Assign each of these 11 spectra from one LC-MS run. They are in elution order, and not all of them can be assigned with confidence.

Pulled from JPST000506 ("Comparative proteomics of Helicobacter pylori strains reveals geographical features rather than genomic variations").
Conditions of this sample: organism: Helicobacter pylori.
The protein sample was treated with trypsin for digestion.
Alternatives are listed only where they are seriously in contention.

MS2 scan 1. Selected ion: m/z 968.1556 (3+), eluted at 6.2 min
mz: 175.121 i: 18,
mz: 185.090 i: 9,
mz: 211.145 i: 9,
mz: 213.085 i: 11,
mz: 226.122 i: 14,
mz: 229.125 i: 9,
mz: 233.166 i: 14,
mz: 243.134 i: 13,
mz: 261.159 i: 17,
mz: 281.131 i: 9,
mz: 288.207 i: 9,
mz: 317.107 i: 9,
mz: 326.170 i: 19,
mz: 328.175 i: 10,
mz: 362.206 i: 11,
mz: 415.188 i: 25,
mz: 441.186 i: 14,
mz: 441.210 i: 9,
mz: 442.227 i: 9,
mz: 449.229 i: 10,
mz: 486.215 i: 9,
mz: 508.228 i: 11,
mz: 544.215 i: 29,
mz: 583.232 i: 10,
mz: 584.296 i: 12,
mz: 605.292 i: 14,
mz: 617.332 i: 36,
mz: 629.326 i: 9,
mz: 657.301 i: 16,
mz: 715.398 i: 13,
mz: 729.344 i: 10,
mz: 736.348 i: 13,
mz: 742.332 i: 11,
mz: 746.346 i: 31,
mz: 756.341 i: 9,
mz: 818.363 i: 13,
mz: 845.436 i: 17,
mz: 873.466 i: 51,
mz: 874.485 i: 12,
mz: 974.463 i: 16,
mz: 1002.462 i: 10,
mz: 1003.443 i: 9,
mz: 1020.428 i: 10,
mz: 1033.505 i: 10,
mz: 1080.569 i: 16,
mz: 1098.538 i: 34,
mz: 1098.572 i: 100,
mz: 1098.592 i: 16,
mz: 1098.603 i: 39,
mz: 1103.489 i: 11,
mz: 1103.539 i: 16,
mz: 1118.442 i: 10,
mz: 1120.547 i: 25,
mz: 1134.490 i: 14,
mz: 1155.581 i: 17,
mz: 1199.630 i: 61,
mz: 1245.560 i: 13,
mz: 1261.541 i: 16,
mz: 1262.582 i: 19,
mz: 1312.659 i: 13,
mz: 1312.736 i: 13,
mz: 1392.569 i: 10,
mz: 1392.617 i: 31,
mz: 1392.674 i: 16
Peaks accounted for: y1 at 175.121; y2 at 288.207; y6 at 715.398; y8 at 873.466; y10 at 1098.592; y11 at 1199.630; y12 at 1312.736; b2 at 261.159; b5 at 605.292; b6 at 736.348; b12 at 1392.617; y10-H2O at 1080.569; y24-H2O++ at 1312.659; b9-H2O at 1003.443; b11-H2O at 1245.560; a2 at 233.166; a3 at 362.206
Peptide: IFESQMLN[Deamidated]GEIEVVLTPQGTLAENLR [moderate, 75%]

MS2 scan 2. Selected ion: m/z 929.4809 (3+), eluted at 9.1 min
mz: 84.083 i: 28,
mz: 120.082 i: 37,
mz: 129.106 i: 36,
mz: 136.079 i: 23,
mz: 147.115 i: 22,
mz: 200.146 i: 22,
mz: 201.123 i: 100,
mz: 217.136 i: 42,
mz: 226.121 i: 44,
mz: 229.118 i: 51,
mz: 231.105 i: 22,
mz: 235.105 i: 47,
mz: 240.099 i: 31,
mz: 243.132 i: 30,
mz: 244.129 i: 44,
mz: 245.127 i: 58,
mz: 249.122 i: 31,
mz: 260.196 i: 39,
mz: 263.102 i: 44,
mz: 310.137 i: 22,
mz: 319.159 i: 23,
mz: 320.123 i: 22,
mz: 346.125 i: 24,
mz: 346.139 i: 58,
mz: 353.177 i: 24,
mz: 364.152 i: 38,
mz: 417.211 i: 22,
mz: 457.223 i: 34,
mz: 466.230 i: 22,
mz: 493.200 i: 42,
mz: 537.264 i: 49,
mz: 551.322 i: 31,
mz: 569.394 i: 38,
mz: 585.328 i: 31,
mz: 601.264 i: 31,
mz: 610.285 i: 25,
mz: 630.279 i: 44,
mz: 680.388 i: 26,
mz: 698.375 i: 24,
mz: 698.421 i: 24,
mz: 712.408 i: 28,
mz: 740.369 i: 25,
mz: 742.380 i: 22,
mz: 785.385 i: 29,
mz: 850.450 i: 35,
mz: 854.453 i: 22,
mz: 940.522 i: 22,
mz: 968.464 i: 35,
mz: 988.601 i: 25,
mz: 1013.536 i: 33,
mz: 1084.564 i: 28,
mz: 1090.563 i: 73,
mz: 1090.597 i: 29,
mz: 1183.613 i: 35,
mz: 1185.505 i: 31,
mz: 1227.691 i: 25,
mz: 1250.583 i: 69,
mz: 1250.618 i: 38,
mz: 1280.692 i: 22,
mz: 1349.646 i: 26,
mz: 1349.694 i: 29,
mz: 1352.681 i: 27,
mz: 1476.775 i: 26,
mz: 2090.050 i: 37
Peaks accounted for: none
Peptide: unassigned

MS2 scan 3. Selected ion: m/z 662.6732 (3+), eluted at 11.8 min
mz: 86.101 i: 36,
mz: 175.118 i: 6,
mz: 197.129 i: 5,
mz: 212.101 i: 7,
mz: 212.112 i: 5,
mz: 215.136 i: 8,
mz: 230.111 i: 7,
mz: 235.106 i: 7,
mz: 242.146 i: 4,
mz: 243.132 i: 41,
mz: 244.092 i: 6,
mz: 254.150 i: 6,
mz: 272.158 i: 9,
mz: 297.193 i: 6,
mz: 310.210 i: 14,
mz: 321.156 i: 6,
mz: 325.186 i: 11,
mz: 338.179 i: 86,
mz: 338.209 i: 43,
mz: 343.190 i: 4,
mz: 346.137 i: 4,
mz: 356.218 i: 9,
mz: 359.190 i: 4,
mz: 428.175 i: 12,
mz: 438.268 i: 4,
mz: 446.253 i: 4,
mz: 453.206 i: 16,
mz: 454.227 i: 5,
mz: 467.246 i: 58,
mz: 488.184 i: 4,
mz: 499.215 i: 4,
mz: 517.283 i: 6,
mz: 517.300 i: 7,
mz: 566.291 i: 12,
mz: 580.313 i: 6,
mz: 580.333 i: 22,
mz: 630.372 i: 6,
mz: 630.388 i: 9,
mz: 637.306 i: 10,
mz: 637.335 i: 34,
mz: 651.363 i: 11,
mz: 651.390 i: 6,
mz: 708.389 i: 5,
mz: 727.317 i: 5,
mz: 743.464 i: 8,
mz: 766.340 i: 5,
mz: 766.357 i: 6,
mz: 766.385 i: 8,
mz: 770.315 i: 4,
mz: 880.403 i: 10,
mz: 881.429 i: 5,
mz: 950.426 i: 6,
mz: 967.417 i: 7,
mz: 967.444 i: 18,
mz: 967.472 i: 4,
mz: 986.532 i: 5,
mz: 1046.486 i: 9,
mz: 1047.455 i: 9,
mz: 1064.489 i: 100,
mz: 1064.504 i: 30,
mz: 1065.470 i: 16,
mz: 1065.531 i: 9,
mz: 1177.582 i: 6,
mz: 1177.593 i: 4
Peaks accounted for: y1 at 175.118; y2 at 338.179; y3 at 453.206; y4 at 566.291; y5 at 637.335; y6 at 766.385; y7 at 880.403; y8 at 967.444; y9 at 1064.504; y10 at 1177.582; b2 at 243.132; b3 at 356.218; y2-NH3 at 321.156; y8-NH3 at 950.426; y9-H2O at 1046.486; y9-NH3 at 1047.455; b3-H2O at 338.209; b4-H2O at 467.246; b5-H2O at 580.333; b6-H2O at 651.363; b7-H2O at 708.389; a2 at 215.136; internal T[Dehydrated]L at 197.129; internal AGT[Dehydrated] at 212.101; internal NE at 244.092; internal GT[Dehydrated]L at 254.150; internal LAGT[Dehydrated] at 325.186; internal PSNE at 428.175; internal PSNEA at 499.215
Peptide: ELLELAGT[Dehydrated]LPSNEAIDYR [moderate, 80%]; alternatively ELLE[Dehydrated]LAGTLPSNEAIDYR [very low, 5%]
The site of the modification is ambiguous.

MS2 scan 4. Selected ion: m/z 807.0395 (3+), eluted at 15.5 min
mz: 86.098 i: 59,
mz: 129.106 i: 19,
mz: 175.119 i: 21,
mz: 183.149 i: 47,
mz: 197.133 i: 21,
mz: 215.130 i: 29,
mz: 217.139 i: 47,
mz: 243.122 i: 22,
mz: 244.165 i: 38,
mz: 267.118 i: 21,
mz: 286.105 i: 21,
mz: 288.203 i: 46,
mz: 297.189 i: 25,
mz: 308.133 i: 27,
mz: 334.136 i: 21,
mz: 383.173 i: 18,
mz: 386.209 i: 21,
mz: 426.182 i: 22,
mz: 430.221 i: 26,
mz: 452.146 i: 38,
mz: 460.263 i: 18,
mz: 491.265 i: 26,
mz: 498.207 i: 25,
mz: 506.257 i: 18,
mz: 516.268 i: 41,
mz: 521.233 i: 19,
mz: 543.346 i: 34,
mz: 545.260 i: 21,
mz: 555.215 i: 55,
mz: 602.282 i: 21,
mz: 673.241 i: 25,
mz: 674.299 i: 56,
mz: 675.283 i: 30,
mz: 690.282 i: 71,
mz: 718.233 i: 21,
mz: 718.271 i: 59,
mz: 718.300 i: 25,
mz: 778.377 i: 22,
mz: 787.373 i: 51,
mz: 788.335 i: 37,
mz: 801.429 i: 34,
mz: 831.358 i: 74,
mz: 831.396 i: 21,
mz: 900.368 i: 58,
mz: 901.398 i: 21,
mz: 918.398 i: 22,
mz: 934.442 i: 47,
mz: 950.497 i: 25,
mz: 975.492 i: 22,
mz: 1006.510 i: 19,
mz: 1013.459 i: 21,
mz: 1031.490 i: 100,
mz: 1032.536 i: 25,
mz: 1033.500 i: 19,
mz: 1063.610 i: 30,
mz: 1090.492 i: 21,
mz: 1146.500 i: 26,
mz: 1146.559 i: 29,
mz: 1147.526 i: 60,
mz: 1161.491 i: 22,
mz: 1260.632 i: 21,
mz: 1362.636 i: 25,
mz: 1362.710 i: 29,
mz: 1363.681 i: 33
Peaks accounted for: y2 at 244.165; y4 at 430.221; y5 at 545.260; y6 at 674.299; y7 at 787.373; y8 at 934.442; b5 at 555.215; b6 at 718.271; b7 at 831.358; b8 at 918.398; b9 at 1031.490; y3-H2O at 297.189; b8-H2O at 900.368; b9-H2O at 1013.459; a6 at 690.282; internal PFLED at 602.282; imm(L/I) at 86.098
Peptide: [Carbamidomethyl]-DPNNGYISLEIDPFLEDDAPK [moderate, 65%]

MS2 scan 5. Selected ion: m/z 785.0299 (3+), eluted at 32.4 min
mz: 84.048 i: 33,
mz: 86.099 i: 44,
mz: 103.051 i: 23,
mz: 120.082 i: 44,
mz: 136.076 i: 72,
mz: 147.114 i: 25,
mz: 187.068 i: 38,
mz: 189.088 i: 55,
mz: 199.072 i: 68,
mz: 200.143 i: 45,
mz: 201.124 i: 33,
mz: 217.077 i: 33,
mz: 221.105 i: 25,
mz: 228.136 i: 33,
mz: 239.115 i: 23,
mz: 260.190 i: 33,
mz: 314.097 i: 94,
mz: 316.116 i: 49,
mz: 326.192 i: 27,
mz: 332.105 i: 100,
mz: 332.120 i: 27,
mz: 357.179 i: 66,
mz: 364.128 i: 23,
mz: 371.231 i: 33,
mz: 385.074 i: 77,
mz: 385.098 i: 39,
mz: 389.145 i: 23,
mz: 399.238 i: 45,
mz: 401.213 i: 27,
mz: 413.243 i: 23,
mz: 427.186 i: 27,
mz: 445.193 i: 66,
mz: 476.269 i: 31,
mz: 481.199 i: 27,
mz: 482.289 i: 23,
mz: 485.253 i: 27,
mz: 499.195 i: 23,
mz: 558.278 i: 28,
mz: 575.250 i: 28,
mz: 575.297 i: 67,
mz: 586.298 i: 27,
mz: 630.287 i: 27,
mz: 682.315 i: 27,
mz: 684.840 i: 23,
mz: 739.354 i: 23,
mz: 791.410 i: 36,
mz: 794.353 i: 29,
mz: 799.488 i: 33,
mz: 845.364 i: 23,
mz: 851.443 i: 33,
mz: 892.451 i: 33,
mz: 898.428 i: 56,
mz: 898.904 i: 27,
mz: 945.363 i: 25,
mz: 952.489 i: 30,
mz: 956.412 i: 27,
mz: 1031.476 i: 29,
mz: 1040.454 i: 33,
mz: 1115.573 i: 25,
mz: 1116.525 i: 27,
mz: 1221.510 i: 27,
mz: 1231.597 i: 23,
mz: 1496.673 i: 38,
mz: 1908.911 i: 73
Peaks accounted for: y1 at 147.114; y5 at 575.297; y7 at 851.443; y8 at 952.489; y9 at 1115.573; y12 at 1496.673; y15++ at 898.428; y16 at 1908.911; b2 at 217.077; b3 at 332.105; b4 at 445.193; b5 at 558.278; y3-H2O at 371.231; b2-H2O at 199.072; b3-H2O at 314.097; b4-H2O at 427.186; a2 at 189.088; internal VEHD at 481.199; imm(L/I) at 86.099; imm(Y) at 136.076
Peptide: DTDLIAEVEHDYTIYGEELK [high, 90%]

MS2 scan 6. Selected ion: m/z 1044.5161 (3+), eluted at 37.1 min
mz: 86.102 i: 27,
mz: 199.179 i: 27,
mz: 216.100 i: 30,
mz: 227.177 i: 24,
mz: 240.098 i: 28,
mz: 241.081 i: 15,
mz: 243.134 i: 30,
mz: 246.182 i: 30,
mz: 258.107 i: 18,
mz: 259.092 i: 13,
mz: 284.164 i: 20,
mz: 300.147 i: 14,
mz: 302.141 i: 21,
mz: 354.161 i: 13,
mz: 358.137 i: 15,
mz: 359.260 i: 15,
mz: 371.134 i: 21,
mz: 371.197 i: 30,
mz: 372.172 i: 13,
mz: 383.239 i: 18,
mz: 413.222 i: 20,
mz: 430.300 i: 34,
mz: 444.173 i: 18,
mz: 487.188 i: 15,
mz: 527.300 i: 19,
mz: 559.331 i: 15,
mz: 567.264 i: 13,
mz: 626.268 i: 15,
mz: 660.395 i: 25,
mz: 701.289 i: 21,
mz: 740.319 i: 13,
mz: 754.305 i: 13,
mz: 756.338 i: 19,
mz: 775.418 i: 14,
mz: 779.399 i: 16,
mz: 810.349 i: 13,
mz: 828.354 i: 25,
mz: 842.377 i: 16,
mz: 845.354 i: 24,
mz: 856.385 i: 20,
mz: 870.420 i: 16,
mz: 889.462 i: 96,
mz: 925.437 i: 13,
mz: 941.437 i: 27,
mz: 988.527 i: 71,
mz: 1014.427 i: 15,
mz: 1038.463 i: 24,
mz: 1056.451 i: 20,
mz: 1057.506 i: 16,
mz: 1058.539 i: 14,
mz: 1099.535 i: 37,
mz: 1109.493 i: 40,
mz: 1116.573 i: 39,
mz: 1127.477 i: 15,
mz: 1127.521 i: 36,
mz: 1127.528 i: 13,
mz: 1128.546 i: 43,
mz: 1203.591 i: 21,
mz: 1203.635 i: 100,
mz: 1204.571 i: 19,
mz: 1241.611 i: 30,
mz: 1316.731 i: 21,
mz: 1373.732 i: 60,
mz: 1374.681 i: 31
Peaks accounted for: y2 at 246.182; y3 at 359.260; y4 at 430.300; y6 at 660.395; y7 at 775.418; y8 at 889.462; y9 at 988.527; y10 at 1116.573; y11 at 1203.635; y12 at 1316.731; y13 at 1373.732; b2 at 227.177; b8 at 842.377; b11 at 1127.521; b10-H2O at 1038.463; b11-H2O at 1109.493; a2 at 199.179; internal SQ at 216.100; internal EQ-H2O at 240.098; internal EE-H2O at 241.081; internal LE at 243.134; internal EQ at 258.107; internal EE at 259.092; internal QGGD at 358.137; internal EEQG at 444.173
Peptide: LLEEQGGDVDALIEQM[Oxidation]GLSQVNDTEAIVK at M+1 [high, 85%]

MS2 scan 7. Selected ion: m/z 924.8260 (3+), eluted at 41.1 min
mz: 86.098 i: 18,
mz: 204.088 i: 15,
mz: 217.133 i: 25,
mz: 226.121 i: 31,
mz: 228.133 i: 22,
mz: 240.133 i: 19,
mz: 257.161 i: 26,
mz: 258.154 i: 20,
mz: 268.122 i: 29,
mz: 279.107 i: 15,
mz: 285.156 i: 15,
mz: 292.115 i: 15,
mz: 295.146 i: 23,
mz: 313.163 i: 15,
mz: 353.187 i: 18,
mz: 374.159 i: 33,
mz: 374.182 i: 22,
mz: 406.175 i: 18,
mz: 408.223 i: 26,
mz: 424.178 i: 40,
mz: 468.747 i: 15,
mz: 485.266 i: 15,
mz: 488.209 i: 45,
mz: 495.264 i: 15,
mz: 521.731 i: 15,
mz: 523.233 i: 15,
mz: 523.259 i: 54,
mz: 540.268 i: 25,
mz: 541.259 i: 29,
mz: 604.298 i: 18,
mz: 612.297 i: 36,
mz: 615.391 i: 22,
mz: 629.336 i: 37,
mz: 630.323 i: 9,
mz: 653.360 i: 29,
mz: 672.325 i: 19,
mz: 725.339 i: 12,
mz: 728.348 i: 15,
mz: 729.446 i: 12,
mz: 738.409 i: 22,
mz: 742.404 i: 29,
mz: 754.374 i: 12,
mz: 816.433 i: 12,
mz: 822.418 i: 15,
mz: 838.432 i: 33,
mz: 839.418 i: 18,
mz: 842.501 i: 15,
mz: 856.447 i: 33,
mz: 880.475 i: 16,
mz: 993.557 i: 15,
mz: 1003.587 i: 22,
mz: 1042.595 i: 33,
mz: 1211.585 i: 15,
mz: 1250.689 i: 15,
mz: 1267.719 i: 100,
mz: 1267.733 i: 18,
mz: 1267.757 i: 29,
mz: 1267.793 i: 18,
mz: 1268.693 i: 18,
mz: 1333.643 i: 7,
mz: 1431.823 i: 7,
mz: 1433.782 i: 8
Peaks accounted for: y5 at 615.391; y7 at 842.501; y11 at 1267.733; b2 at 285.156; b6 at 629.336; b7 at 742.404; b8 at 856.447; y4-NH3 at 485.266; y11-NH3 at 1250.689; b5-H2O at 540.268; b5-NH3 at 541.259; b6-NH3 at 612.297; b8-H2O at 838.432; b8-NH3 at 839.418; b11-H2O at 1211.585; a2 at 257.161; internal NPFE at 488.209; internal PQSLIN at 653.360; imm(L/I) at 86.098
Peptide: [Carbamidomethyl]-QVSSVALNPFELYPQSLINLNIQK [very low, 25%]

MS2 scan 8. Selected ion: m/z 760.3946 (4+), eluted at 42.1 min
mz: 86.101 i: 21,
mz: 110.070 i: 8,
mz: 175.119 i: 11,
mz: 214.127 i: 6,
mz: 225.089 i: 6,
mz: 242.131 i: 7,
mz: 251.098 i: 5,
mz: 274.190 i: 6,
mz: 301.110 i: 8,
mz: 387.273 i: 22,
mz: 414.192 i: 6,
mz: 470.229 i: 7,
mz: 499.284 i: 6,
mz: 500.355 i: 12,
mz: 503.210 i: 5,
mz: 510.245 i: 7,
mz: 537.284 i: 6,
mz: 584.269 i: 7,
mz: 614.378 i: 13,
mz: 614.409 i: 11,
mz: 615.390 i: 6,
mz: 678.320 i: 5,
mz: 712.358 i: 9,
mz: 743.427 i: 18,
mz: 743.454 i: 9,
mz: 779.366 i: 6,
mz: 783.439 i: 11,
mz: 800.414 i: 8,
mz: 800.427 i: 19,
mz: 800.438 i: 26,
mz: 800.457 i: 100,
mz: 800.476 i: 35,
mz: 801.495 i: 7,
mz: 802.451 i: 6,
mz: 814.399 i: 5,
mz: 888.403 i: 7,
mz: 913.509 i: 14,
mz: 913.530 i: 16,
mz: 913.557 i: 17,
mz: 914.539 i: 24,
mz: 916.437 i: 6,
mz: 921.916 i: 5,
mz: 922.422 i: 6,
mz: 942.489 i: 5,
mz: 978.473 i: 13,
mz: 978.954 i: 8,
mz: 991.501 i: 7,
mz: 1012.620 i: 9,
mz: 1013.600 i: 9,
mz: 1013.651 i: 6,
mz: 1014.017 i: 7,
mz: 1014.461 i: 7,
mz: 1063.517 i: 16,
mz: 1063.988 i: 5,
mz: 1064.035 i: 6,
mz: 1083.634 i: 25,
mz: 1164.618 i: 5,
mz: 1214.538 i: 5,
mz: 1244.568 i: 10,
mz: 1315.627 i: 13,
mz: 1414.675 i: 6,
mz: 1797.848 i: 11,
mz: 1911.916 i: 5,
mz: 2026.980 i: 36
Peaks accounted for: y1 at 175.119; y2 at 274.190; y3 at 387.273; y4 at 500.355; y5 at 614.409; y6 at 743.454; y7 at 800.457; y8 at 913.557; y9 at 1012.620; y10 at 1083.634; b4 at 470.229; b5 at 584.269; b6 at 712.358; b13++ at 814.399; b16++ at 978.473; b17 at 2026.980; b17++ at 1014.017; b18++ at 1063.517; y7-NH3 at 783.439; internal PFEEYL at 779.366; imm(H) at 110.070
Peptide: [Carbamidomethyl]-SPLDNKPFEEYLHSQIAVIGENILVR [moderate, 70%]

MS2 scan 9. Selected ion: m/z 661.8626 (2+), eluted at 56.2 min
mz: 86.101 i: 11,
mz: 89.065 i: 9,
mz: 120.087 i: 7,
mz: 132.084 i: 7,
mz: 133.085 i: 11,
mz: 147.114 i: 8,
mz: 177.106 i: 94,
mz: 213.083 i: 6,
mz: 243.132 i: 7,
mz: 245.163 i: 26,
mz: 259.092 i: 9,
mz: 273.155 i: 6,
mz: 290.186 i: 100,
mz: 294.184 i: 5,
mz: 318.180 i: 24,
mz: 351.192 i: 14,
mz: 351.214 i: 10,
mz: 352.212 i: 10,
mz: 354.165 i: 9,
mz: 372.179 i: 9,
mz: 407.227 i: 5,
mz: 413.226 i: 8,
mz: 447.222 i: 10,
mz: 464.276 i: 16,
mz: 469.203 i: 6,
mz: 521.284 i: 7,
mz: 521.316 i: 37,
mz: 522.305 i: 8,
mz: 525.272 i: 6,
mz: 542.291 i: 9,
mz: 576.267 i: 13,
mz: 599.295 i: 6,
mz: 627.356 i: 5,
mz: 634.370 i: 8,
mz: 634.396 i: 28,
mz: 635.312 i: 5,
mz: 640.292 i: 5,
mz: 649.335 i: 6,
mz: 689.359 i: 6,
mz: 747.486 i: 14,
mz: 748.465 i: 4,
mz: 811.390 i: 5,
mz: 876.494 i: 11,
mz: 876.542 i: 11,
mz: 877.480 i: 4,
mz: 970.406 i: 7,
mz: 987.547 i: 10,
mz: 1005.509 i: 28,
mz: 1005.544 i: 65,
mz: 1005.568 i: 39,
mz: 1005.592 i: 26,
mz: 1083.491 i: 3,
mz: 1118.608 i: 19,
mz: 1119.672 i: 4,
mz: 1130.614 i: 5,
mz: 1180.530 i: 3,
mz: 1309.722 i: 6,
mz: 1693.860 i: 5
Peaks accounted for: y1 at 147.114; y2 at 294.184; y5 at 521.316; y6 at 634.396; y7 at 747.486; y8 at 876.542; y9 at 1005.568; b2 at 318.180; b3 at 447.222; b4 at 576.267; b5 at 689.359; y9-H2O at 987.547; a1 at 177.106; a2 at 290.186; internal IEE at 372.179
Peptide: [Carbamidomethyl]-FIEELLGIGFK [moderate, 70%]

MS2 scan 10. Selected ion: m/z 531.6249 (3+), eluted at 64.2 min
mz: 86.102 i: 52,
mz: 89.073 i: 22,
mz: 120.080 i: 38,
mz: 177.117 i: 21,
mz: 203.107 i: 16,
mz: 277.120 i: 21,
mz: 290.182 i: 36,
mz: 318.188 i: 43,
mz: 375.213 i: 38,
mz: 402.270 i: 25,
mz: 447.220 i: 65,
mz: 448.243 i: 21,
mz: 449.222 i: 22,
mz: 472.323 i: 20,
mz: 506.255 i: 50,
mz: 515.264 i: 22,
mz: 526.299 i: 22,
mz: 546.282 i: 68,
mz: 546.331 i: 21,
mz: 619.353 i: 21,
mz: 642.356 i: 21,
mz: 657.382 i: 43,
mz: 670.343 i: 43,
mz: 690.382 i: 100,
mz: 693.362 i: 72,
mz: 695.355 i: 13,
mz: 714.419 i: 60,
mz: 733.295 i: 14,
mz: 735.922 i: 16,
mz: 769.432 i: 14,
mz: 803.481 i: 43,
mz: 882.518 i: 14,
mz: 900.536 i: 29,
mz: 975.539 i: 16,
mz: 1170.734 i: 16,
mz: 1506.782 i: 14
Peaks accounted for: y4 at 506.255; y5 at 619.353; y6 at 690.382; y7 at 803.481; y8 at 900.536; b3 at 447.220; b4 at 546.282; b5 at 693.362; y8-H2O at 882.518; a2 at 290.182; internal FE at 277.120; imm(F) at 120.080
Peptide: [Carbamidomethyl]-LFEVFPLALMVEK [moderate, 70%]

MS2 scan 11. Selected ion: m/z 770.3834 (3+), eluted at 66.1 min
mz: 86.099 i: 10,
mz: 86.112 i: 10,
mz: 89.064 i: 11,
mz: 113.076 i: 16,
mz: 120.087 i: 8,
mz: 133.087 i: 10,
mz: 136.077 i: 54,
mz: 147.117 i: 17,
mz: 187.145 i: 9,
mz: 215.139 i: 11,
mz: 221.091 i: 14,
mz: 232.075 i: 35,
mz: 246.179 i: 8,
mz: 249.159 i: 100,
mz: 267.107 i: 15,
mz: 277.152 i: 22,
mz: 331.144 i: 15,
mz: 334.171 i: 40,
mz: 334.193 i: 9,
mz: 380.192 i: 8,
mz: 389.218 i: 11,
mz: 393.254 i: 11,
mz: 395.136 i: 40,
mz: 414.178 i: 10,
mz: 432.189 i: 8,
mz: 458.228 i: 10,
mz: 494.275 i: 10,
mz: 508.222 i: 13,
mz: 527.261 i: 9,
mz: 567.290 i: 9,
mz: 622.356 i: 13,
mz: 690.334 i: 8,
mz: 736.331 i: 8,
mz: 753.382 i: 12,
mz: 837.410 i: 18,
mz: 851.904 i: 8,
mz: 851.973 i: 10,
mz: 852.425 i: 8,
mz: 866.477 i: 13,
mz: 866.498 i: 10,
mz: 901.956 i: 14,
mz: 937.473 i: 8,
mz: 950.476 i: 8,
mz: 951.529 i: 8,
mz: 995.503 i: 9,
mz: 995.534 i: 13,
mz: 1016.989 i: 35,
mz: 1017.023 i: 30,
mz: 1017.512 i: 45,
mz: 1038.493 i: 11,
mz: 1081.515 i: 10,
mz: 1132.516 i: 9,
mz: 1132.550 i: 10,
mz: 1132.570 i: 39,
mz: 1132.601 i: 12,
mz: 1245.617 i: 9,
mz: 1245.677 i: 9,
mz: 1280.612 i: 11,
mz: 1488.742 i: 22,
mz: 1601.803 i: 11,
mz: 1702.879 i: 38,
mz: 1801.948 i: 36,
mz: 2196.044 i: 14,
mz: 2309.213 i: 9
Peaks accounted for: none
Peptide: no reliable match